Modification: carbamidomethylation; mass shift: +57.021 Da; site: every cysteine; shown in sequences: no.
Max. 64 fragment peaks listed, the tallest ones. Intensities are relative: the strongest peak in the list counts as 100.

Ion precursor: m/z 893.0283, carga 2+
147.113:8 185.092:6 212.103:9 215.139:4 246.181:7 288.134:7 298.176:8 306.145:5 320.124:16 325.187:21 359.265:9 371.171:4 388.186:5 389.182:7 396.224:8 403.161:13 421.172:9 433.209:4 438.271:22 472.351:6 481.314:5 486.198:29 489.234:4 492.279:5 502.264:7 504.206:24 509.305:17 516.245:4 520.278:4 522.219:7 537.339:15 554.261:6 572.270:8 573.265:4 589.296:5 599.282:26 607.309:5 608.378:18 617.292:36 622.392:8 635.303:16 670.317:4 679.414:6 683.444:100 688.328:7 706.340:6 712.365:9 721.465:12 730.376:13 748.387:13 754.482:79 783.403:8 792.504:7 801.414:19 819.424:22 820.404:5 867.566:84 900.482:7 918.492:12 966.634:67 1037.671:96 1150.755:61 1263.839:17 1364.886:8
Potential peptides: {"DGFTTLLAVIAPNLLVK": "99%"}
PTMs: none
Calculated mass: 1784.0448 Da
Mass error: -1.5 ppm
Intensity explained: 77%
Backbone bonds with an ion: 13 of 16
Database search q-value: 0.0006
Protein: 5,6,7,8-tetrahydromethanopterin hydro-lyase (LMG27198_07860, A0A9W6LR11)
Location: 68-84
Precursor neutral mass: 1784.042 Da
Order taken from the database: D1-F3, P12-N13
What each peak is:
147.113,y1
246.181,y2
359.265,y3
472.351,y4
683.444,y6
754.482,y7
867.566,y8
966.634,y9
1037.671,y10
1150.755,y11
1263.839,y12
1364.886,y13
320.124,b3
421.172,b4
522.219,b5
635.303,b6
748.387,b7
819.424,b8
918.492,b9
403.161,b4-H2O
504.206,b5-H2O
617.292,b6-H2O
730.376,b7-H2O
801.414,b8-H2O
900.482,b9-H2O
607.309,a6
212.103,internal PN
215.139,internal TL
288.134,internal GFT-H2O
306.145,internal GFT
325.187,internal PNL
396.224,internal IAPN
438.271,internal PNLL
537.339,internal PNLLV

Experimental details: Taxonomy: Methylocystis hydrogenophila. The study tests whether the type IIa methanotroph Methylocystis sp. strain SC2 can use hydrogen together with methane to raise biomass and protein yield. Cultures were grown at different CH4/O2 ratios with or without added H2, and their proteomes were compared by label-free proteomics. Experimental condition: strain: SC2; material: cells. The sample was digested using trypsin. The mass spectrometer used for acquisition was Q Exactive.